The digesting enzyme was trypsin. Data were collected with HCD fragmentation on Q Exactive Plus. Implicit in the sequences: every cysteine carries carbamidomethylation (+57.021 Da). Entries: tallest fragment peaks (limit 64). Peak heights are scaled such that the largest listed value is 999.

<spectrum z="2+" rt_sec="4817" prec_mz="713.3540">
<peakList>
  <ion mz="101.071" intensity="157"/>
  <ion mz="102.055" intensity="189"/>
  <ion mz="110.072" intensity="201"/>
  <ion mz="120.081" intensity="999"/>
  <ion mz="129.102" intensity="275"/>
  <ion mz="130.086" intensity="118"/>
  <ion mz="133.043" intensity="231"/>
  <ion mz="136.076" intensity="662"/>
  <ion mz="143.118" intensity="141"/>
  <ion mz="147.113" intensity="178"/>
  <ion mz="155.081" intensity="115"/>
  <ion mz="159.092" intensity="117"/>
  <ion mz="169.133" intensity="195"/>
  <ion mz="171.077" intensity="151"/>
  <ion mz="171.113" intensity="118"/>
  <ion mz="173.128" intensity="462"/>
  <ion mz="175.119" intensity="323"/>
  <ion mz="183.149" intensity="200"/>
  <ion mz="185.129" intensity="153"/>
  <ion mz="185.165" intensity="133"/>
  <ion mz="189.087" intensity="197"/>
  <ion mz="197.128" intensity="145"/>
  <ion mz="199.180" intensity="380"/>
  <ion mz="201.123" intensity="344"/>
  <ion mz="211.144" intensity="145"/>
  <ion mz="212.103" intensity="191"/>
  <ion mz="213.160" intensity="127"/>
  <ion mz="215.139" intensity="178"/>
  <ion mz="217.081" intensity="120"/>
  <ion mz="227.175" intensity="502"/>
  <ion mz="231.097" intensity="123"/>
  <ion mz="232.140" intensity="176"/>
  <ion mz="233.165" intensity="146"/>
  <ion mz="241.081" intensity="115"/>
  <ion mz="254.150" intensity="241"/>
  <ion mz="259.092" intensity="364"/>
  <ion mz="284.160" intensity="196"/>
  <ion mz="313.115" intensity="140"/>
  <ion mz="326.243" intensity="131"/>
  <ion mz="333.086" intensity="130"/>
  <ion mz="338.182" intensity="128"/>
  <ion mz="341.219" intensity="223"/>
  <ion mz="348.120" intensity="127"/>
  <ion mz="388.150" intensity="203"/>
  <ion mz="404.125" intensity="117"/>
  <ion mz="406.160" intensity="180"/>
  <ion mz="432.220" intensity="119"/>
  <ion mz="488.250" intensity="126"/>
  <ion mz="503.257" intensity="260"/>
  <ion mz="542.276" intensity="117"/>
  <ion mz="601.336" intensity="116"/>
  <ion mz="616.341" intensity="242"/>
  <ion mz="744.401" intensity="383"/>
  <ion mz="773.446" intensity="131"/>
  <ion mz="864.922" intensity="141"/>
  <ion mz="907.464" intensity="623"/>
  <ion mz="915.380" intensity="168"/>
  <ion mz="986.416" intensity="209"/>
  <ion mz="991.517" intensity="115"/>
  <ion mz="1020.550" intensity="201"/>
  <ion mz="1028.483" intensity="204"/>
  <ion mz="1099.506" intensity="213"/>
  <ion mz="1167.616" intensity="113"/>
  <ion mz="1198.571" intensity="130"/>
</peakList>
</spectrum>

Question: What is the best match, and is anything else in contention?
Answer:
1. EEFLYQLAQER - almost certain, 99%

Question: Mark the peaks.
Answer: imm Q 101.071, a1 102.055, imm F 120.081, imm Y 136.076, y1 175.119, a2 231.097, b2-H2O 241.081, b2 259.092, b3-H2O 388.150, b3 406.160, y3 432.220, y4 503.257, y5 616.341, y6 744.401, y7 907.464, y8 1020.550, y9 1167.616

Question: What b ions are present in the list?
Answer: b2 and b3.